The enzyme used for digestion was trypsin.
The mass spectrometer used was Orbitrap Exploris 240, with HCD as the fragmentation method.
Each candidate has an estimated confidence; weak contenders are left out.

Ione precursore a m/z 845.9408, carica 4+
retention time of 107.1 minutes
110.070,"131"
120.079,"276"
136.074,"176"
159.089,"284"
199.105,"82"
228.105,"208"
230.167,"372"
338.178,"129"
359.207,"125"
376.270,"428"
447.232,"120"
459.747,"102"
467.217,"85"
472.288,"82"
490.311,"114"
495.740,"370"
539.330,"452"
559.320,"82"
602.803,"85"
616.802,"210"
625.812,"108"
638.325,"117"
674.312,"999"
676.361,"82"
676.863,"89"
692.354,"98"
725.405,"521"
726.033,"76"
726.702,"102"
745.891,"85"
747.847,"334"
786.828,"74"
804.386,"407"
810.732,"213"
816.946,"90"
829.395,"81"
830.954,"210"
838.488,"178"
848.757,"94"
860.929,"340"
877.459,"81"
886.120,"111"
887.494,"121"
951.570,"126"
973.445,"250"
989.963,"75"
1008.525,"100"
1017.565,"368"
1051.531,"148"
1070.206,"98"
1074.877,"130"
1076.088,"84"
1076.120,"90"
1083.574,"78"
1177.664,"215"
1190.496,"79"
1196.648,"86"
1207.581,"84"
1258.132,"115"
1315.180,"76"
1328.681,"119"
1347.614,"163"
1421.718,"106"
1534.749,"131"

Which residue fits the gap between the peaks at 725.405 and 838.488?
The residue matching the gap of 113.083 is leucine or isoleucine (L/I), residue mass 113.084.

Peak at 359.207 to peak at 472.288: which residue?
Delta = 113.081; match: leucine or isoleucine (L/I) (residue mass 113.084).

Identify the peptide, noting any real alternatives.
(tmt)-EISC(cam)RDIEDFLLPTREPEILWYK(tmt)
Chance of being right: 99%

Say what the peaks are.
ion	m/z
immonium F	120.079
immonium Y	136.074
immonium W	159.089
internal-PT	199.105
intact tag	230.167
b1	359.207
y1	376.270
b2	472.288
b6^2	495.740
y2	539.330
b3	559.320
b8^2	616.802
b9^2	674.312
b15^3	692.354
y3	725.405
b10^2	747.847
b11^2	804.386
b18^3	810.732
y11^2	830.954
y4	838.488
b12^2	860.929
b20^3	886.120
y12^2	887.494
y5	951.570
b6-NH3	973.445
y14^2	1017.565
y7	1177.664
b20^2	1328.681
b9	1347.614
b21^2	1421.718

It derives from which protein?
Interleukin-1 receptor accessory protein-like 1 (Il1rapl1, P59823), residues 161 to 183.

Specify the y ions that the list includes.
y1, y2, y3, y4, y5, y7, y11, y12 and y14.

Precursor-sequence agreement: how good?
theoretical_mz=845.9546; error=-16.3 ppm.

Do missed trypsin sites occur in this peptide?
2 missed, following R5 and R15.